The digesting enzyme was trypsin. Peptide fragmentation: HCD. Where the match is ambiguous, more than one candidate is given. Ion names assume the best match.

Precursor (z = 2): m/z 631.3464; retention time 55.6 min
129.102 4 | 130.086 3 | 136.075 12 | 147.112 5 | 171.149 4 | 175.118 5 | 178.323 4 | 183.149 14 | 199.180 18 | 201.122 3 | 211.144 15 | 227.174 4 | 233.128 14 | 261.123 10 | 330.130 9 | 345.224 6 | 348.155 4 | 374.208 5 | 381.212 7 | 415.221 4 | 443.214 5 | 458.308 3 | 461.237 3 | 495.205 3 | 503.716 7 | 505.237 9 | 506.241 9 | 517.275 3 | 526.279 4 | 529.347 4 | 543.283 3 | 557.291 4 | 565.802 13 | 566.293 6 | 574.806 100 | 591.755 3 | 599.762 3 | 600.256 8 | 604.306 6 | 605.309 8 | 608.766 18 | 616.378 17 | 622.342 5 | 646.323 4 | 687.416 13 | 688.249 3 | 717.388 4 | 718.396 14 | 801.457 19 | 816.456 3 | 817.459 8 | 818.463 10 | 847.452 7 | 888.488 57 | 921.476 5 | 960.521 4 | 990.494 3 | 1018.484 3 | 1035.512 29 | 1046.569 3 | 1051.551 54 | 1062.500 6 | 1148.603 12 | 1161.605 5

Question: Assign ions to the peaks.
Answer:
136.075 → imm(Y)
175.118 → y1
183.149 → a2
211.144 → b2
233.128 → int(PY-CO)
261.123 → int(PY)
345.224 → y3
348.155 → int(PYS)
374.208 → b3
458.308 → y4
461.237 → b4
517.275 → y10-H2O++
526.279 → y10++
529.347 → y5
565.802 → y11-H2O++
566.293 → y11-NH3++
574.806 → y11++
616.378 → y6
622.342 → precursor-H2O++
646.323 → b6
687.416 → y7
801.457 → y8
888.488 → y9
1051.551 → y10
1148.603 → y11

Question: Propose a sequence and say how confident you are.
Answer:
1) LPYSNASALGLR [0.99]

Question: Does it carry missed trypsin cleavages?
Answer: The peptide contains none.

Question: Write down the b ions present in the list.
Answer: b2, b3, b4 and b6.

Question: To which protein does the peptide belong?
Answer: Proteophosphoglycan ppg4 (FGENESH: predicted gene_9.208, A0A0K3CP82, Rhodotorula toruloides), residues 85 to 96; it is shared, with other genes numbering 2.